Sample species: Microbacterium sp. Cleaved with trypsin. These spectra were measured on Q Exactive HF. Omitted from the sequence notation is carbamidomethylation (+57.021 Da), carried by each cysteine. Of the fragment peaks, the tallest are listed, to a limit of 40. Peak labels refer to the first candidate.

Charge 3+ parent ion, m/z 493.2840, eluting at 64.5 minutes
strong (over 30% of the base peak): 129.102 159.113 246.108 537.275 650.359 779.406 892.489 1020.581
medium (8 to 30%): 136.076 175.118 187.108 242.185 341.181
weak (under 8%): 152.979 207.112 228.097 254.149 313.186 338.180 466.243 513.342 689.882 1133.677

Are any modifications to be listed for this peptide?
Negative.

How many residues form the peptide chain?
13 residues.

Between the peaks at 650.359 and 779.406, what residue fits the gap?
The separation is 129.047, consistent with glutamate (E) at residue mass 129.043.

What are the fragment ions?
175.118 y1 +R, 338.180 y2 +Y, 466.243 y3 +Q, 537.275 y4 +A, 650.359 y5 +L, 779.406 y6 +E, 892.489 y7 +L, 1020.581 y8 +K, 1133.677 y9 +L, 689.882 y12++ +SGT, 187.108 b2 +VS, 159.113 a2, 228.097 int SGT-H2O, 242.185 int LK, 246.108 int SGT, 313.186 int LAQ, 136.076 immonium Y

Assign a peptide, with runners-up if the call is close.
VSGTLKLELAQYR [near certain, 99%]

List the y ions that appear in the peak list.
y1, y2, y3, y4, y5, y6, y7, y8, y9 and y12.